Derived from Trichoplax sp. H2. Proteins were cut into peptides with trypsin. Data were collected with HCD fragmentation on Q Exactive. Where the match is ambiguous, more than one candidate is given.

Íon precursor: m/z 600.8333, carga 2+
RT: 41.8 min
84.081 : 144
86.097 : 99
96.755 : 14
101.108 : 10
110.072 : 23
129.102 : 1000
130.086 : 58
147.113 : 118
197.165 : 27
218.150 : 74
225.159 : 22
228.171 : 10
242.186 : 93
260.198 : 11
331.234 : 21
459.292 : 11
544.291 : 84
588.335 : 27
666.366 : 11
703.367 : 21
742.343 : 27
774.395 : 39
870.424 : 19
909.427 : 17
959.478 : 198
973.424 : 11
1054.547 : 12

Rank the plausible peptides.
LKGQADEQIAK
Match probability: 0.99

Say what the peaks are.
147.113: y1, 218.150: y2, 331.234: y3, 459.292: y4, 588.335: y5, 703.367: y6, 774.395: y7, 959.478: y9, 544.291: y10++, 242.186: b2, 870.424: b8, 1054.547: b10, 129.102: y1-H2O, 130.086: y1-NH3, 225.159: b2-NH3, 84.081: imm. K-NH3, 86.097: imm. L/I, 101.108: imm. K

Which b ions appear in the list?
b2, b8 and b10.

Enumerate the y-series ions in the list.
y1, y2, y3, y4, y5, y6, y7, y9 and y10.